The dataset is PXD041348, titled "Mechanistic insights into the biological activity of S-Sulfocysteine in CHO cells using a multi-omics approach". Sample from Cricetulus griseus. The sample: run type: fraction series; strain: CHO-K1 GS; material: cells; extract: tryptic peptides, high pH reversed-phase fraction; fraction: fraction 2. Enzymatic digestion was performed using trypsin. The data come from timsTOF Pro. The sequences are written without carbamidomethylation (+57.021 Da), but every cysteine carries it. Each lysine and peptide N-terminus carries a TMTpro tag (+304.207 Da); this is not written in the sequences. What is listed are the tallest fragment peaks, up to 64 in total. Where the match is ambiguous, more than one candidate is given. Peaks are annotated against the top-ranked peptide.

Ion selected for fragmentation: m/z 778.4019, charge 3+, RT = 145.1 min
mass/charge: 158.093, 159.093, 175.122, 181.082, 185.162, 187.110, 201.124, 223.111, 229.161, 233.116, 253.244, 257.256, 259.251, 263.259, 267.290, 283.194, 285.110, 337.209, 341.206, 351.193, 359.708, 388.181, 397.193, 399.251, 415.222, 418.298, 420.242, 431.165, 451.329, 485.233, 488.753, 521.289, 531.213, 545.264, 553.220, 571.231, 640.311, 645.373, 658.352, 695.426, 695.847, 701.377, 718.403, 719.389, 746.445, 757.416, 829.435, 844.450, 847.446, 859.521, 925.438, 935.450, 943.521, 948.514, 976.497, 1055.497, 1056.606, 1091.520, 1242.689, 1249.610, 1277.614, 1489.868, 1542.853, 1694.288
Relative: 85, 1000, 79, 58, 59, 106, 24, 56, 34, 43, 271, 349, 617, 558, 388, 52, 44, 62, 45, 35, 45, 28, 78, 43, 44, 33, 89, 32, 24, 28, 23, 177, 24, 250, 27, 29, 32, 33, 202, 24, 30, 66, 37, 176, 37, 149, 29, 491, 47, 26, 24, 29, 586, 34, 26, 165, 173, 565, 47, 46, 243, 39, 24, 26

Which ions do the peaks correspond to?
158.09 (y1-NH3) | 159.09 (immonium W) | 175.12 (y1) | 420.24 (b1) | 521.29 (b2) | 545.26 (y5) | 658.35 (y6) | 701.38 (b4-H2O) | 719.39 (b4) | 757.42 (y7) | 829.44 (b5-H2O) | 844.45 (y8) | 847.45 (b5) | 943.52 (y9) | 976.50 (b6) | 1056.61 (y10) | 1091.52 (b7) | 1242.69 (y11) | 1249.61 (a8) | 1277.61 (b8)

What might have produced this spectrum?
1. DTPTQEDWLVSVLPEGSR 99%

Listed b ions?
b1, b2, b4, b5, b6, b7 and b8.

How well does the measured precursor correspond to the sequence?
Taking 778.4030 as the calculated m/z, the error equals -1.4 ppm.